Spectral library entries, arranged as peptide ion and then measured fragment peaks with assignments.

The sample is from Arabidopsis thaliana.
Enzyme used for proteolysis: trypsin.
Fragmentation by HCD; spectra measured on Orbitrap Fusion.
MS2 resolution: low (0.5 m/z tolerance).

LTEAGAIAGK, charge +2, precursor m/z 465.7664
203.02 195
204.11 311 y2
213.13 70
215.14 681 b2
216.14 73
226.14 86
228.12 92
231.12 170
242.09 71
243.11 262
244.13 609
245.16 104
257.08 68 y3-H2O
258.11 68
271.16 63
275.17 682 y3
276.20 93
283.11 93
285.16 114
311.15 194
313.26 156
326.18 212 b3-H2O
329.19 215
331.09 92
388.27 288 y4
389.22 97 y4+i
396.29 84
400.19 76 y9-H2O^2
412.26 87
414.29 96
424.14 72
430.35 78
442.23 115 y5-NH3
444.29 71 a5
456.26 69
457.21 70
459.29 95 y5
473.30 70
486.32 112
513.26 102
516.39 555 y6
517.34 150 y6+i
525.35 95 b6-H2O
535.28 77
543.21 71 b6
574.42 120
587.30 870 y7
588.44 380 y7+i
596.34 65
632.37 237
633.38 85
687.38 338
688.29 185
698.40 186 y8-H2O
703.43 105
716.37 999 y8
717.43 498 y8+i
746.56 223
799.44 94 y9-H2O
800.40 71
816.34 143
817.43 890 y9
818.42 335 y9+i
827.43 153
Confidence: firm, 99%

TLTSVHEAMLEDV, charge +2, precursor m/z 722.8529
215.11 756 b2
227.05 215
233.06 999 y2
234.02 125
243.11 266
245.05 184
267.15 155
288.19 237 a3
298.29 110
316.30 162 b3
344.19 184
347.26 108
358.13 223
385.21 244 b4-H2O
386.24 145
403.14 133 b4
411.20 152
425.19 146
469.21 121
475.38 115
476.95 201
516.24 113
528.03 104
554.29 190
625.27 276
629.34 164
639.29 131 b6
655.26 134
711.28 154
740.34 118 a7
756.37 287
757.39 187
768.38 329 b7
769.26 164 b7+i
782.46 203
783.44 225
821.36 137 b8-H2O
826.41 105
839.42 754 b8
840.35 434 b8+i
869.45 238
896.41 109
897.29 140
925.52 103
942.45 148 a9
943.41 248 y8
952.52 215 b9-H2O
970.43 952 b9
971.47 650 b9+i
997.47 169
998.45 370
999.55 105
1065.53 112 b10-H2O
1083.54 376 b10
1084.52 255 b10+i
1097.64 126
1113.55 382
1114.72 233
1212.52 341 b11
1213.54 210 b11+i
1230.46 171 y11
1231.44 126 y11+i
1327.70 226 b12
1328.56 108 b12+i
Confidence: firm, 99%

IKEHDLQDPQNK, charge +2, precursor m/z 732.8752
226.12 142
242.17 83 b2
244.10 43 y2-NH3
261.19 195 y2
267.01 68
286.20 57
340.22 69
341.12 57
371.24 101 b3
451.23 83
452.36 47
468.36 51
469.25 78 y4-NH3
480.30 45 a4
486.25 999 y4
487.32 327 y4+i
508.31 105 b4
547.82 96 y9^2
548.37 50
585.37 43
601.29 106 y5
602.74 47
603.29 114 y10-H2O^2 or b10^2
605.29 60 b5-H2O
609.34 82
612.14 71
612.86 42
623.28 118 b5
624.37 47 b5+i
659.36 46
660.13 60
676.36 119 y11^2
676.96 105
712.41 46 y6-NH3
715.74 40
720.19 57
723.37 57
724.37 158
725.21 77
729.40 73 y6
736.28 104 b6
738.25 64
842.52 83 y7
843.64 43 y7+i
848.49 41
864.50 125 b7
865.45 39 b7+i
866.32 64
957.47 165 y8
958.71 91
961.48 62 b8-H2O
962.43 75 b8-NH3
963.48 40 b8-NH3+i
979.48 765 b8
980.39 346 b8+i
981.19 106
1094.50 168 y9
1095.42 97 y9+i
1204.62 59 b10
1205.56 50
1206.52 77 y10-NH3
1223.50 129 y10
1224.52 80 y10+i
1319.67 44
Confidence: firm, 99%